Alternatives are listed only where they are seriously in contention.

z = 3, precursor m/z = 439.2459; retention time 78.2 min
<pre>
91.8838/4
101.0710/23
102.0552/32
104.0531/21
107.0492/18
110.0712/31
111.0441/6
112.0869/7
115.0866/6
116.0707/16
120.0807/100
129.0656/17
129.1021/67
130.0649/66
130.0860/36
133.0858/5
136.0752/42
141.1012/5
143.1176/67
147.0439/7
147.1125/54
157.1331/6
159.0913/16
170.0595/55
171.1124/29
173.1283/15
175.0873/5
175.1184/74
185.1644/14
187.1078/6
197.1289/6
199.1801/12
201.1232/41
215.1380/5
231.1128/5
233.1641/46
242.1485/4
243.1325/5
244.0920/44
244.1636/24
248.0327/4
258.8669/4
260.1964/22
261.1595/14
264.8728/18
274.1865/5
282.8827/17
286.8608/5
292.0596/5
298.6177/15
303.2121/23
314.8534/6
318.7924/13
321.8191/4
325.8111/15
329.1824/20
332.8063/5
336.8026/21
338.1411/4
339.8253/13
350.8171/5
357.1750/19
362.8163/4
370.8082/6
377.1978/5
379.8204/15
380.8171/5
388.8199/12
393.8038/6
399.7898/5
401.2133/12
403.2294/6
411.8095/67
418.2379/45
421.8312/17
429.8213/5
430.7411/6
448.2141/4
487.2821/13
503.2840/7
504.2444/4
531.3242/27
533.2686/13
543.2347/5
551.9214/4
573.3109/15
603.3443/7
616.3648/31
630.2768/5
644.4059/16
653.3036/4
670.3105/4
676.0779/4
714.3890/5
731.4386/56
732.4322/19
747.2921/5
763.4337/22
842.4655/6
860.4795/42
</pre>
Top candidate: VAGDIESLLDRK
Confidence: 99%
Modified residues: none
Formula: C56H98N16O20
Calculated monoisotopic mass: 1314.7143 Da
Mass error: +1.2 ppm
Explained intensity: 34%
Matched peaks: E immonium 102.0552, R-NH3 immonium 112.0869, y1-H2O 129.1021, y1-NH3 130.0860, a2 143.1176, y1 147.1125, b2 171.1124, AGD internal 244.0920, y2 303.2121, AGDI internal 357.1750, y3-NH3 401.2133, y3 418.2379, y7++ 430.7411, y8++ 487.2821, y4 531.3242, y10++ 573.3109, y5 644.4059, y6 731.4386, y7-H2O 842.4655, y7 860.4795

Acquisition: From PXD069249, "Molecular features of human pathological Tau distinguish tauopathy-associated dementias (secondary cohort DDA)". The sample comes from Homo sapiens. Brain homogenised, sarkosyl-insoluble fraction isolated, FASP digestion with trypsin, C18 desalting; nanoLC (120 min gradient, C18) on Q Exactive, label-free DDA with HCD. Recorded for this sample: material: brain tissue, Brodmann area 39; extract: sarkosyl-insoluble fraction; clinical group: corticobasal degeneration. Digestion of the proteins employed trypsin. Instrument = Q Exactive HF; fragmentation = HCD.